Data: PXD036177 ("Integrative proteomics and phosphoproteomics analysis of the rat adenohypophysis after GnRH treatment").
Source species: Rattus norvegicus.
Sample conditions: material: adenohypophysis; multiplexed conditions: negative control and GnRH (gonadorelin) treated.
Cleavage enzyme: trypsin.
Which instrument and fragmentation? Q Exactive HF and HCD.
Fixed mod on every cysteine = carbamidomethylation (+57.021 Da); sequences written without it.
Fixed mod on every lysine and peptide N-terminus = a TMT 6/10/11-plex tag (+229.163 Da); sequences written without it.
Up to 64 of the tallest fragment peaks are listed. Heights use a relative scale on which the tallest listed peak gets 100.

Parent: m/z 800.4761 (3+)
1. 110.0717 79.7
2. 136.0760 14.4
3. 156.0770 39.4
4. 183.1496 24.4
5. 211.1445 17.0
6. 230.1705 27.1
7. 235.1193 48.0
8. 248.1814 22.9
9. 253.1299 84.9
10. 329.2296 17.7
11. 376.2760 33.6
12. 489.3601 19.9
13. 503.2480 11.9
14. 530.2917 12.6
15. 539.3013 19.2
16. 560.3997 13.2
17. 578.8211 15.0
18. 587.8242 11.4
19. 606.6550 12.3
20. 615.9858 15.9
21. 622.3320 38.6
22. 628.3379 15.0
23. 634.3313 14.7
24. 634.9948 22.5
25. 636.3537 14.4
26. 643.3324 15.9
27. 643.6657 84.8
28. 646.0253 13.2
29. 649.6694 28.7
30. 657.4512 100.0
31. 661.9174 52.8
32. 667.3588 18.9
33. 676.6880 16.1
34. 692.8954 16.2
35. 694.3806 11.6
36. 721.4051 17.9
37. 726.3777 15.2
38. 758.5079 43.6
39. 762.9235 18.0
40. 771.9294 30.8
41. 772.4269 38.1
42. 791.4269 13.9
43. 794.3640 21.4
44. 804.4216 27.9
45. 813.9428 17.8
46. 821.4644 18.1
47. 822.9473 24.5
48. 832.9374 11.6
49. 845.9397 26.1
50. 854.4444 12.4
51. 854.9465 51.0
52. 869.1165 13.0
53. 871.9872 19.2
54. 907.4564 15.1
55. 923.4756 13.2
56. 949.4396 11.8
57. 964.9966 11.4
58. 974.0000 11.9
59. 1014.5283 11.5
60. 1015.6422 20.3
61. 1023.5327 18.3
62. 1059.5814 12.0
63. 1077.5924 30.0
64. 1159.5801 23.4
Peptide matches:
#1 RSPATFTSPPIGTVTPALK	secure, 99%
PTMs: only the fixed ones
Monoisotopic mass: 2398.3990 Da
Mass error: +3.1 ppm
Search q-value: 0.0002
From protein: Polymerase delta-interacting protein 3 (Poldip3, A6HT84)
Protein positions: 126-144
Taxon: Rattus norvegicus
Ions assigned:
657.4512 y4
661.9174 y11^2
772.4269 b13^2 iso1
376.2760 y1
771.9294 b13^2
1077.5924 b8
230.1705 whole tag
1015.6422 y8
489.3601 y2
871.9872 b15^2
539.3013 b8^2
821.4644 b14^2
762.9235 b13-18^2
721.4051 b12^2
329.2296 y4^2
692.8954 b11^2
578.8211 b9-18^2
636.3537 b10^2
560.3997 y3
530.2917 b8-18^2
1059.5814 b8-18
587.8242 b9^2